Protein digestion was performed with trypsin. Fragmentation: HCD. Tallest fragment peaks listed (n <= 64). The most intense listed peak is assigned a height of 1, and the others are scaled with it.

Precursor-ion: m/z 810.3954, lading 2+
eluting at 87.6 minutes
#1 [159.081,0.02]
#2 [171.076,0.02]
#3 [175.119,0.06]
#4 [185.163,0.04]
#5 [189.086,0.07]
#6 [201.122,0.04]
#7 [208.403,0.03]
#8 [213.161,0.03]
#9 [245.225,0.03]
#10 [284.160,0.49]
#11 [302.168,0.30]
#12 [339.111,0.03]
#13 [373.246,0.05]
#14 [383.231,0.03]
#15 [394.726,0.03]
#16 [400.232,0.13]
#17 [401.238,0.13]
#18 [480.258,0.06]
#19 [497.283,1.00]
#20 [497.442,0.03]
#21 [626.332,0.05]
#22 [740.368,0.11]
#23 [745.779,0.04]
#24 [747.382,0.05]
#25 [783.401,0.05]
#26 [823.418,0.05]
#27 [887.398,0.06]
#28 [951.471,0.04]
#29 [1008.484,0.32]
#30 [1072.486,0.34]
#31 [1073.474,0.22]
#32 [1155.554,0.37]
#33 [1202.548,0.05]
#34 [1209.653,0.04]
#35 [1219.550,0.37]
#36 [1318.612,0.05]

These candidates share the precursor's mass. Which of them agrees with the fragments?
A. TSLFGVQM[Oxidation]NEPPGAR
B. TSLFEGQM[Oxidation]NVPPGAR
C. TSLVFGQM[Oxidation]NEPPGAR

Option C, TSLVFGQM[Oxidation]NEPPGAR.

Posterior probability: 99%
Ion assignments: 171.076 -> b2-H2O; 175.119 -> y1; 185.163 -> internal-LV-CO; 189.086 -> b2; 201.122 -> internal-SL; 213.161 -> internal-LV; 284.160 -> b3-H2O; 302.168 -> b3; 373.246 -> a4; 383.231 -> b4-H2O; 400.232 -> y4; 401.238 -> b4; 480.258 -> y5-NH3; 497.283 -> y5; 626.332 -> y6; 740.368 -> y7; 887.398 -> y8; 1008.484 -> y10-CH4SO; 1072.486 -> y10; 1155.554 -> y11-CH4SO; 1202.548 -> b11-H2O; 1219.550 -> y11; 1318.612 -> y12